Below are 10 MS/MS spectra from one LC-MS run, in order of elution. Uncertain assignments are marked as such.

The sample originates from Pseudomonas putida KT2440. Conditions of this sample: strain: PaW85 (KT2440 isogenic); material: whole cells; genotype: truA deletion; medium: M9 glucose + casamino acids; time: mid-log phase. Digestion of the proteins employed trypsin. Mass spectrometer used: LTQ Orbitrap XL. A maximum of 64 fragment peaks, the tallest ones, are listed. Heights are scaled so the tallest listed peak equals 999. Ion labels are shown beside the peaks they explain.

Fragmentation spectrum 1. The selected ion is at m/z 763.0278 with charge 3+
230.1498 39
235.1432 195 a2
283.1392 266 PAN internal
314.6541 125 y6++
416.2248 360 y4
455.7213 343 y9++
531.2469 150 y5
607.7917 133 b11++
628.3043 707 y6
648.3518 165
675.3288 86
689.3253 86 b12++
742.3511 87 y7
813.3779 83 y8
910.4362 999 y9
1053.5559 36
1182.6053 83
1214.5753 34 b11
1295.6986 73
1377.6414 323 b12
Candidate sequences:
  YVDNHGKVTEAYPANPN[+0.9840]GSPR (0.90)

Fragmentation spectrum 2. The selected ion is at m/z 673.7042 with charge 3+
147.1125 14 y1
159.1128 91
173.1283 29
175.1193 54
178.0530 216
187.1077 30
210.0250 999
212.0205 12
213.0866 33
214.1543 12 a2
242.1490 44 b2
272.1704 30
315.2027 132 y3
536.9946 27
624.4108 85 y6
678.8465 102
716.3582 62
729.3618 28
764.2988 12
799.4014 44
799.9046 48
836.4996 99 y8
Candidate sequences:
  QLVAAIENNQTPDPVLPAK isolated at M+1 (0.85)

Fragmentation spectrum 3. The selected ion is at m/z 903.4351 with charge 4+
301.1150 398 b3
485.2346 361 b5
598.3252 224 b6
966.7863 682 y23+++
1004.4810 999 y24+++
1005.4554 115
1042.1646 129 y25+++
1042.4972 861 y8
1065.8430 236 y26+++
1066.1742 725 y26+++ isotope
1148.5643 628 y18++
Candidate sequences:
  GDQLAIIWEGDDPSEHRNITYRELHEQVC[+57.0215]K isolated at M+2 (0.60)

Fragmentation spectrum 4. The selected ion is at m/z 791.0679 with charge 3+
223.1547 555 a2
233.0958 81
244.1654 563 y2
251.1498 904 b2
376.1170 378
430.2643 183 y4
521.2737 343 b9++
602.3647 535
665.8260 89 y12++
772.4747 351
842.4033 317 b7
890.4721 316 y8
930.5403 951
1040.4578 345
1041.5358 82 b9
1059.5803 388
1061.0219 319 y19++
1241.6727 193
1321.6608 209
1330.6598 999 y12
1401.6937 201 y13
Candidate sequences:
  HLN[+0.9840]EFTVKAPEDVTLMDVSPK (0.85)

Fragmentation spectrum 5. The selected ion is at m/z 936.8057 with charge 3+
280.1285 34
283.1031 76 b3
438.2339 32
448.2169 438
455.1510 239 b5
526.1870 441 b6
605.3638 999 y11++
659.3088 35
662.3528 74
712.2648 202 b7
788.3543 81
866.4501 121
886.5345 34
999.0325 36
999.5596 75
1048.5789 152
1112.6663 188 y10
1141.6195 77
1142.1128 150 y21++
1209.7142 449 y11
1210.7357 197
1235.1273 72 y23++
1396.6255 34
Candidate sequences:
  AN[-17.0265]NGDAWVQASGKDMAPPQISAEVLKK (0.20)
  ANN[-17.0265]GDAWVQASGKDMAPPQISAEVLKK (0.20)

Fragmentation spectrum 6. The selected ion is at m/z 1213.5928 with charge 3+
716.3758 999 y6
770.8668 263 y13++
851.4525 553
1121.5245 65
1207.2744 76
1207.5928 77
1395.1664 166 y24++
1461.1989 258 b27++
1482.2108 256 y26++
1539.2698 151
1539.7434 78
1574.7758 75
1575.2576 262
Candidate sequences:
  IYGGGILSSPKETVYSLSDEPEHQAFDPIEAMR isolated at M+2 (0.50)
  IYGGGILSSPKETVYSLSDEPEHQAFDPLEAMR isolated at M+2 (0.10)

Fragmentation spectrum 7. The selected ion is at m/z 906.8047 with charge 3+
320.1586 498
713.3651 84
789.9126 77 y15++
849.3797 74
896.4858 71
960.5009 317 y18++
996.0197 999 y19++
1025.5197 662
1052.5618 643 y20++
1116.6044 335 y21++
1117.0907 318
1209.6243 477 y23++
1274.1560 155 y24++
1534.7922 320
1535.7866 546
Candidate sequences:
  GLEGEQLAELVALRDTGC[+57.0215]VAFGNGLK isolated at M+1 (0.90)

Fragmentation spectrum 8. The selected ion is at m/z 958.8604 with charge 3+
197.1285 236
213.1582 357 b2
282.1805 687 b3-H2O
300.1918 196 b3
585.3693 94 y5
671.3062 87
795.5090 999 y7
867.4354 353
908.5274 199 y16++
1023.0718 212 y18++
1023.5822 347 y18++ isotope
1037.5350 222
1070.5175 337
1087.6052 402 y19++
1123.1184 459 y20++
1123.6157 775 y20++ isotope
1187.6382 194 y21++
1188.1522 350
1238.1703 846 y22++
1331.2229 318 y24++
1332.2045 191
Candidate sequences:
  VLSVTEAEQTFTFQGIQAKPLPSLLR isolated at M+1 (0.90)

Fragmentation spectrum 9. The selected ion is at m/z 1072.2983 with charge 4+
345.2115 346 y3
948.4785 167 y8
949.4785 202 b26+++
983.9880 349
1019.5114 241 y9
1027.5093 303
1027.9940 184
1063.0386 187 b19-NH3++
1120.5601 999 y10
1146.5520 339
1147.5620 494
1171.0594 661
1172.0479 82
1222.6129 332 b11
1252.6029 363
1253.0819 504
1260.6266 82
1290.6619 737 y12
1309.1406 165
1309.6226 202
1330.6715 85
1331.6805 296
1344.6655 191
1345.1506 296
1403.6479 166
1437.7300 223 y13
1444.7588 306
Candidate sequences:
  KANFADAIYLDPLTHTKIEEVGSANFFGITANNEFVTPK isolated at M+3 (0.55)

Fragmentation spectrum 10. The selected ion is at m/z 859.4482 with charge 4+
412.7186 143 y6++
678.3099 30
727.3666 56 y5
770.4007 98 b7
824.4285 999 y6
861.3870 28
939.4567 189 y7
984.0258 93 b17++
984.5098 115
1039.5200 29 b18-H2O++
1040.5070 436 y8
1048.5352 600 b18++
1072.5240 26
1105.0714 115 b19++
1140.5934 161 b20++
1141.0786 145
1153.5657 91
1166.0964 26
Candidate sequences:
  ELGIKNDPQLELAM[+15.9949]RLEEIALTDPYFIER isolated at M+2 (0.90)